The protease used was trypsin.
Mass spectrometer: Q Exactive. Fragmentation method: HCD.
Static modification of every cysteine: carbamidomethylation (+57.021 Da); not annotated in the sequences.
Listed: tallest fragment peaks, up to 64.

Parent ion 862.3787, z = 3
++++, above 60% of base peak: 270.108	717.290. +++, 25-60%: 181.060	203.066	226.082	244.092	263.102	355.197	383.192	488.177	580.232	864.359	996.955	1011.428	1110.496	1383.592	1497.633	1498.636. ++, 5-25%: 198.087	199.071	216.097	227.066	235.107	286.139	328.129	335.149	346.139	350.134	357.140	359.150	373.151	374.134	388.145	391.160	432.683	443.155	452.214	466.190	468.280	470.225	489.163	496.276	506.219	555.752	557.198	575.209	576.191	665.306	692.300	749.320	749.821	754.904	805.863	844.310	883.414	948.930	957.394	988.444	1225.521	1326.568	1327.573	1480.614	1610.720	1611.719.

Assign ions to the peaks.
int DS 203.066 | a2 216.097 | b2-H2O 226.082 | b2-NH3 227.066 | int DF-CO 235.107 | b2 244.092 | int DF 263.102 | int PGD 270.108 | int GDL 286.139 | y2 335.149 | int FDS 350.134 | int DSPG 357.140 | y5²⁺ 359.150 | b3-H2O 373.151 | b3-NH3 374.134 | int PGDL 383.192 | int NGTD 388.145 | b3 391.160 | y6²⁺ 432.683 | y3 466.190 | b4-H2O 488.177 | b4-NH3 489.163 | int PGDLI 496.276 | y7²⁺ 506.219 | y8²⁺ 555.752 | b5-H2O 575.209 | b5-NH3 576.191 | y4 580.232 | y11²⁺ 692.300 | y5 717.290 | y12²⁺ 749.320 | y12²⁺ isotope 749.821 | y13²⁺ 805.863 | b8-H2O 844.310 | y6 864.359 | b9-H2O 957.394 | y17-NH3²⁺ 988.444 | y17²⁺ 996.955 | y7 1011.428 | y8 1110.496 | y9 1225.521 | y10 1326.568 | y10 isotope 1327.573 | y11 1383.592 | y12-NH3 1480.614 | y12 1497.633 | y12 isotope 1498.636 | y13 1610.720 | y13 isotope 1611.719

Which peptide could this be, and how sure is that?
QDFDSPGDLINGTDVFFHNMCR
ID confidence: 0.99

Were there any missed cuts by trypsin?
No.

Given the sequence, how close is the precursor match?
+1.2 ppm, based on a calculated m/z of 862.3776.

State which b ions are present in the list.
b2 and b3.

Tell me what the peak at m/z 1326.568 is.
For m/z 1326.568, the assignment is y10: the last 10 residues (TDVFFHNMCR), charge 1+.